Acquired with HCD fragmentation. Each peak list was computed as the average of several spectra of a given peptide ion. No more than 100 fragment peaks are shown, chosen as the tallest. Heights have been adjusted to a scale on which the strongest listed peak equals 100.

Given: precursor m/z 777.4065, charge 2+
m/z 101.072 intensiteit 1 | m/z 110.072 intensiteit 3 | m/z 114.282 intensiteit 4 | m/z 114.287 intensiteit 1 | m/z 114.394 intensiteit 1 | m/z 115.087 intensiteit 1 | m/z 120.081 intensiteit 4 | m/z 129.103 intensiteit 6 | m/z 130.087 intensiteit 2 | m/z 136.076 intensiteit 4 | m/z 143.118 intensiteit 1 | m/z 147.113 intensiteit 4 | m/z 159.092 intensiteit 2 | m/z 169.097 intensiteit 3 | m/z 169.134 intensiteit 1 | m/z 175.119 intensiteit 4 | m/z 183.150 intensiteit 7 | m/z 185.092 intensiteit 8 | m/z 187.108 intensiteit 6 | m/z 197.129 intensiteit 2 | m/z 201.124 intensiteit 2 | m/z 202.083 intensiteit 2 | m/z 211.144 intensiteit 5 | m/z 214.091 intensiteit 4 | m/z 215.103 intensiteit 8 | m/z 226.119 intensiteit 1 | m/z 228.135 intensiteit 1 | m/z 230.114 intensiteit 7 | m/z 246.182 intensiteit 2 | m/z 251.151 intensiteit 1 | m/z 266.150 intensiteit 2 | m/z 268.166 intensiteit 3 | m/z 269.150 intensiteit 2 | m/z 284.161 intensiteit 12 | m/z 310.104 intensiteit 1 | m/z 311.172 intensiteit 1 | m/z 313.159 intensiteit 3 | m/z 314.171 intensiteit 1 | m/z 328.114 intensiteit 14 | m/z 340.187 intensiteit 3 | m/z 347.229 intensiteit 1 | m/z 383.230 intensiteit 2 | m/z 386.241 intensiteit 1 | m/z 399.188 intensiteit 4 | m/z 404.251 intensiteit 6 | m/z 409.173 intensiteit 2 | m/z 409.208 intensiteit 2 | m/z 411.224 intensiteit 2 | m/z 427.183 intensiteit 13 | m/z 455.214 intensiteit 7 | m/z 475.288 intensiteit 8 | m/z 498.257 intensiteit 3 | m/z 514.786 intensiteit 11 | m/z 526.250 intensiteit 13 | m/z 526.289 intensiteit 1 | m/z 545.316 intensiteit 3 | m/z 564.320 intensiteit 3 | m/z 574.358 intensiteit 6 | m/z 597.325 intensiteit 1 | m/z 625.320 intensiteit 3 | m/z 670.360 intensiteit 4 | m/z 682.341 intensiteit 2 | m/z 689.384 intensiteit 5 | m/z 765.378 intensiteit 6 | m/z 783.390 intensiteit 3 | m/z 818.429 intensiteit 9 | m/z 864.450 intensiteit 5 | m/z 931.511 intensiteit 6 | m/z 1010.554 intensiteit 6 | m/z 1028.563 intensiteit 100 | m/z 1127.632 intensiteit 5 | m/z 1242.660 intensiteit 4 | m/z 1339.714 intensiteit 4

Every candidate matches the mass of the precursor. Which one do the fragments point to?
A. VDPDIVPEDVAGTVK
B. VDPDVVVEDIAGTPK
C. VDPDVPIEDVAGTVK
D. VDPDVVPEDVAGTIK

VDPDVPIEDVAGTVK, choice C.

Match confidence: 99%
Fragment annotation: {"1028.563": "y_10", "328.114": "int. DPD", "427.183": "b_4", "526.250": "b_5", "284.161": "a_3", "514.786": "y_10^2+", "818.429": "y_8", "215.103": "b_2", "475.288": "y_5", "455.214": "int. PIED", "230.114": "int. AGT", "183.150": "int. PI-CO", "574.358": "y_6", "404.251": "y_4", "931.511": "y_9", "1010.554": "y_10-H2O", "187.108": "a_2", "129.103": "y_1-H2O", "1127.632": "y_11", "689.384": "y_7", "211.144": "int. PI", "399.188": "a_4", "1242.660": "y_12", "147.113": "y_1", "1339.714": "y_13", "670.360": "y_13^2+", "340.187": "int. PIE", "625.320": "int. PIEDVA", "564.320": "y_11^2+", "498.257": "a_5", "197.129": "int. VP", "130.087": "y_1-NH3", "201.124": "int. TV", "246.182": "y_2", "409.173": "b_4-H2O", "409.208": "int. PDVP", "169.134": "int. VP-CO", "228.135": "int. VAG", "386.241": "y_4-H2O", "347.229": "y_3"}